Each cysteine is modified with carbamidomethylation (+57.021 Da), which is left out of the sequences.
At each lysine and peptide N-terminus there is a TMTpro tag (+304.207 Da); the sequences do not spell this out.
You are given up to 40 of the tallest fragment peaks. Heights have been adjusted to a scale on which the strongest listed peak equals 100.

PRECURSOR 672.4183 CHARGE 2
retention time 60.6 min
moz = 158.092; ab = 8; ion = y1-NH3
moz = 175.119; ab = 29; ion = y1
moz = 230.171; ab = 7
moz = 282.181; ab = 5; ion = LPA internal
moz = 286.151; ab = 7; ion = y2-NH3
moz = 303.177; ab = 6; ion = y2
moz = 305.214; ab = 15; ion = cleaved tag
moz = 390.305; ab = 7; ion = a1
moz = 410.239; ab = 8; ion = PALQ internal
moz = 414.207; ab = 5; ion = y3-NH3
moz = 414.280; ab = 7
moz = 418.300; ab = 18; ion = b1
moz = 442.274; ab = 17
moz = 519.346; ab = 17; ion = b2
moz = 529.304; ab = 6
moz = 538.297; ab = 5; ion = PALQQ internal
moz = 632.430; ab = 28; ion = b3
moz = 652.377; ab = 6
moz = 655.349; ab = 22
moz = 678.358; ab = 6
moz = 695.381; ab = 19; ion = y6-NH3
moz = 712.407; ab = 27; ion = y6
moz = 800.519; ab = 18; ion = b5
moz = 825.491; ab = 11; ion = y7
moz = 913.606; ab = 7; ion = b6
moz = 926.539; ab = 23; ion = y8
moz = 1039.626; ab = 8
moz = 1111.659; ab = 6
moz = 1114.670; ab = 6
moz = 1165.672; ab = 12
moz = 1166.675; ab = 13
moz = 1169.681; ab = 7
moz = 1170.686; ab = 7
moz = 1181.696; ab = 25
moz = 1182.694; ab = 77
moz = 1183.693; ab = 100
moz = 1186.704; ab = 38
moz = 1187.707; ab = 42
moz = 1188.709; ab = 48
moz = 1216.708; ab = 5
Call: LTLPALQQR (confidence 99%)
Molecular formula: C54[13C]7H107N15[15N]2O16 | Share of listed intensity explained: 36% | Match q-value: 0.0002 | Neutral mass: 1342.822 Da

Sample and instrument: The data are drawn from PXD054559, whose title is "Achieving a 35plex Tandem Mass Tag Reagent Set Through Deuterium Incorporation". Sample origin: Homo sapiens. Conditions of this sample: material: cells. Proteolytic enzyme: trypsin. Fragmentation type: HCD.